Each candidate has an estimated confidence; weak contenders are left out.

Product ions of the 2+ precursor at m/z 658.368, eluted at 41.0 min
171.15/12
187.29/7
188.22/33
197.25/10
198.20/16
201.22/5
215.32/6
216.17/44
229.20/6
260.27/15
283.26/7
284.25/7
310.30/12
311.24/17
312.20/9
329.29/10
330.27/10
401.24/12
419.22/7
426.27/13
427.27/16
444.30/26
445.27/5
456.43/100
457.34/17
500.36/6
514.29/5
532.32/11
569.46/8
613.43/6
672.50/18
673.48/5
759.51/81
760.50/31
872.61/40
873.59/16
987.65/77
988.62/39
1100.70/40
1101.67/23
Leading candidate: NTLDISCIPVLK
Certainty: near certain
Lower-ranked matches: none
Molecular formula: C58H102N14O18S | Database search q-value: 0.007 | Residues whose order the peaks leave open: N1-T2, P9-V10, L11-K12
Fragment annotation:
171.15/12 <?>
187.29/7 <?>
188.22/33 <a2>
197.25/10 <?>
198.20/16 <b2-H2O>
201.22/5 <?>
215.32/6 <?>
216.17/44 <b2>
229.20/6 <?>
260.27/15 <y2>
283.26/7 <?>
284.25/7 <?>
310.30/12 <?>
311.24/17 <b3-H2O>
312.20/9 <?>
329.29/10 <b3>
330.27/10 <?>
401.24/12 <?>
419.22/7 <?>
426.27/13 <b4-H2O>
427.27/16 <b4-NH3>
444.30/26 <b4>
445.27/5 <b4 13C>
456.43/100 <y4>
457.34/17 <y4 13C>
500.36/6 <?>
514.29/5 <?>
532.32/11 <?>
569.46/8 <y5>
613.43/6 <?>
672.50/18 <y6>
673.48/5 <y6 13C>
759.51/81 <y7>
760.50/31 <y7 13C>
872.61/40 <y8>
873.59/16 <y8 13C>
987.65/77 <y9>
988.62/39 <y9 13C>
1100.70/40 <y10>
1101.67/23 <y10 13C>

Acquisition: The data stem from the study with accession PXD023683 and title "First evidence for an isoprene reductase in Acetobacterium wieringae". Recorded for this sample: organism: enrichment culture (Acetobacterium wieringae and Comamonas sp.); material: cells; medium: H2/bicarbonate minimal medium; treatment: isoprene; time: 10 days. Digestion: trypsin. Fragmentation by HCD; spectra measured on Orbitrap Fusion Lumos. Fragment tolerance: 0.5 m/z.